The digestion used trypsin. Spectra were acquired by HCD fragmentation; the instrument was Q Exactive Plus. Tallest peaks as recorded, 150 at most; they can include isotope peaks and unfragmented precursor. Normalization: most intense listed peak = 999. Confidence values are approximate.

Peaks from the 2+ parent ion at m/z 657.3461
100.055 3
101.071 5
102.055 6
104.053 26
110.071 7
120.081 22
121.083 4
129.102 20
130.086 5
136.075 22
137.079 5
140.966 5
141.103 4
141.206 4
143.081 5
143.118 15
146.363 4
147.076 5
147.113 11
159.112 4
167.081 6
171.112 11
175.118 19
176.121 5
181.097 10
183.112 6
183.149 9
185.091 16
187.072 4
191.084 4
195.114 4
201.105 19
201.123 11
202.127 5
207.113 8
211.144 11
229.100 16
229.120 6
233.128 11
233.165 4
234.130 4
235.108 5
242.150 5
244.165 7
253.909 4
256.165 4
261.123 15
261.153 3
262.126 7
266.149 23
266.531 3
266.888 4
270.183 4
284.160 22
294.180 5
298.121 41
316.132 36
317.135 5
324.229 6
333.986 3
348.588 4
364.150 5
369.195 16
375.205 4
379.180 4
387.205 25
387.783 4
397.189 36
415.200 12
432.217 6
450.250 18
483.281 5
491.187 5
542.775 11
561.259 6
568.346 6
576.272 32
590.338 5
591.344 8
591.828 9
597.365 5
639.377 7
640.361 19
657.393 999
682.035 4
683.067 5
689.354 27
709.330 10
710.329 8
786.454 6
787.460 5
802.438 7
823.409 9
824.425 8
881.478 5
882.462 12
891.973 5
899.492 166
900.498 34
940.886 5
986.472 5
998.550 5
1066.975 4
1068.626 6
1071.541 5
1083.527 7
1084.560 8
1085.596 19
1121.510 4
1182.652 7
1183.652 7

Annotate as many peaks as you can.
104.053 -> M immonium; 129.102 -> y1-H2O; 130.086 -> y1-NH3; 143.118 -> int IG-CO; 147.113 -> y1; 167.081 -> int PS-H2O; 171.112 -> int IG; 183.149 -> int PI-CO; 185.091 -> int PS; 201.105 -> a2; 211.144 -> int PI; 229.100 -> b2; 261.153 -> y2; 266.149 -> int PSV-H2O; 284.160 -> int PSV; 298.121 -> b3-H2O; 316.132 -> b3; 317.135 -> b3 iso1; 324.229 -> int PII; 375.205 -> y3; 387.205 -> a4; 397.189 -> b4-H2O; 415.200 -> b4; 432.217 -> y4; 450.250 -> y9^2; 576.272 -> y6; 591.828 -> y12^2; 689.354 -> y7; 802.438 -> y8; 881.478 -> y9-H2O; 882.462 -> b9; 899.492 -> y9; 900.498 -> y9 iso1; 998.550 -> y10; 1085.596 -> y11; 1182.652 -> y12; 1183.652 -> y12 iso1

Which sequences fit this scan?
- MPSVPIIGSGNNK: firm, 99%

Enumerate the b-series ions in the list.
b2, b3, b4 and b9.

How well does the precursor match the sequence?
The theoretical value, m/z 657.3477, yields a relative error of -2.5 ppm.

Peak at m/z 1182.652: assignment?
At m/z 1182.652: y12, corresponding to the last 12 residues (PSVPIIGSGNNK), charge 1+.

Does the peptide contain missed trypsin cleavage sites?
Missed cleavages: none.